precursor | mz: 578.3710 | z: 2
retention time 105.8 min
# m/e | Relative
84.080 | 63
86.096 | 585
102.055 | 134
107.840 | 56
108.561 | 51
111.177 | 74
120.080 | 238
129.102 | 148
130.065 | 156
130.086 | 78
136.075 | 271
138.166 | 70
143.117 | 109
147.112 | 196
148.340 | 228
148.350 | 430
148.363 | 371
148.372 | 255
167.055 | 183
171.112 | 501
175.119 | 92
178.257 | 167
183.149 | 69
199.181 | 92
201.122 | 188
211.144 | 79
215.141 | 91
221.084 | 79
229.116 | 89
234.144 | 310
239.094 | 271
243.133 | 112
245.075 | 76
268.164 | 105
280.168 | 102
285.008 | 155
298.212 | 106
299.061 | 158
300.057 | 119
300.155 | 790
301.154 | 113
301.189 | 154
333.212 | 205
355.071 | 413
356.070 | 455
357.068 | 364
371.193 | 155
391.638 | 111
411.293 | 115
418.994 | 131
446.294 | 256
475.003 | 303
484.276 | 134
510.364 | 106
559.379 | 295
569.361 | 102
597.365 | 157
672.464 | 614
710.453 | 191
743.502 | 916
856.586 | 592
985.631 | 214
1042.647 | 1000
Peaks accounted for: immonium K-17 (84.080) | immonium L/I (86.096) | immonium E (102.055) | y1-18 (129.102) | y1-17 (130.086) | a2 (143.117) | y1 (147.112) | b2 (171.112) | y2 (234.144) | int EL (243.133) | int LAL (298.212) | b3 (300.155) | y3 (333.212) | int GELA (371.193) | int LALL (411.293) | y4 (446.294) | b5 (484.276) | y5 (559.379) | parent-18^2+ (569.361) | b6 (597.365) | y6 (672.464) | b7 (710.453) | y7 (743.502) | y8 (856.586) | y9 (985.631) | y10 (1042.647)
Proposed peptide: IGELALLLVSK
Match confidence: 0.99
Modifications: none | Monoisotopic mass: 1154.7275 Da | Precursor mass error: -0.0 ppm | Matched intensity: 56% | Precursor neutral mass: 1154.727 Da

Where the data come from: Sample details: organism: Saccharomyces cerevisiae. Protein cleavage by trypsin. Ions fragmented via HCD.